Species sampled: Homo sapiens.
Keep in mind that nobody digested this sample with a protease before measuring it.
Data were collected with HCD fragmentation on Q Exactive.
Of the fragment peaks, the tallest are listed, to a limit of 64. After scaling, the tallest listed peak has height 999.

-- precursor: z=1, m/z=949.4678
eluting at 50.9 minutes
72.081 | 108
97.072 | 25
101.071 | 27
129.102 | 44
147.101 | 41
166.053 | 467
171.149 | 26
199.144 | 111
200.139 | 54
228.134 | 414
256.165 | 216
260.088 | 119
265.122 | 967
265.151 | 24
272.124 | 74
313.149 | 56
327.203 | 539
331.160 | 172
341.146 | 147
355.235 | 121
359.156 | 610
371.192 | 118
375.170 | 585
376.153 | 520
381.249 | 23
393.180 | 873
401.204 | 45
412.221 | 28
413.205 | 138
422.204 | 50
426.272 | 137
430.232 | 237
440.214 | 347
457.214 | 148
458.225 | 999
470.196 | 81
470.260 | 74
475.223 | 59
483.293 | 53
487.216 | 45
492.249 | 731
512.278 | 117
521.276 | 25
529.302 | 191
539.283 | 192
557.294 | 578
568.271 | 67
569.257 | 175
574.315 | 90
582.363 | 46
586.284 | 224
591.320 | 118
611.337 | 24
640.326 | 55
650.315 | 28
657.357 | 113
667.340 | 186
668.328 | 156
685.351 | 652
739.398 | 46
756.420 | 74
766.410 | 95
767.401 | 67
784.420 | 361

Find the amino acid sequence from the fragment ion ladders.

Taking the precursor at m/z 949.4678 with its charge of 1+, we get a neutral mass of 948.461 Da.

Starting from water plus a proton (19.018), the y series reads from the C-terminus:
y1 166.053: +147.035 = M(+15.99)
y2 265.122: +99.069 = V
y3 393.180: +128.058 = Q
y4 492.249: +99.069 = V
y5 591.320: +99.071 = V
What remains between the final y ion and the whole peptide (MH+)? 358.15 = a gap (residues unknown)

b ions, from the N-terminus, starting at a proton (1.007):
b? 260.088: +259.081 = a gap that may be M + Q (this step gives no order)
b? 359.156: +99.068 = V
b? 458.225: +99.069 = V
b? 557.294: +99.069 = V
b? 685.351: +128.057 = Q
b? 784.420: +99.069 = V
Step from the last b ion to MH+ less water: 147.04 = M(+15.99)

Result: {259.081}VVVQVM[Oxidation], incomplete where a mass is shown.

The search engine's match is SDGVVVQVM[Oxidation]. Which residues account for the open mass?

259.081 Da is SDG, whose residues add up to 259.080.
The whole peptide comes to 948.459 Da, against 948.461 measured.

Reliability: 99%
Assignments: 72.081: imm V; 101.071: imm Q; 166.053: y1; 171.149: int VV-CO; 199.144: int VV; 200.139: int VQ-CO; 228.134: int VQ; 256.165: int GVV; 260.088: b3; 265.122: y2; 272.124: int DGV; 327.203: int VVQ; 331.160: a4; 341.146: b4-H2O; 355.235: int GVVV; 359.156: b4; 371.192: int DGVV; 375.170: y3-H2O; 393.180: y3; 426.272: int VVVQ; 430.232: a5; 440.214: b5-H2O; 458.225: b5; 475.223: y4-NH3; 492.249: y4; 529.302: a6; 539.283: b6-H2O; 557.294: b6; 591.320: y5; 657.357: a7; 667.340: b7-H2O; 668.328: b7-NH3; 685.351: b7; 756.420: a8; 766.410: b8-H2O; 767.401: b8-NH3; 784.420: b8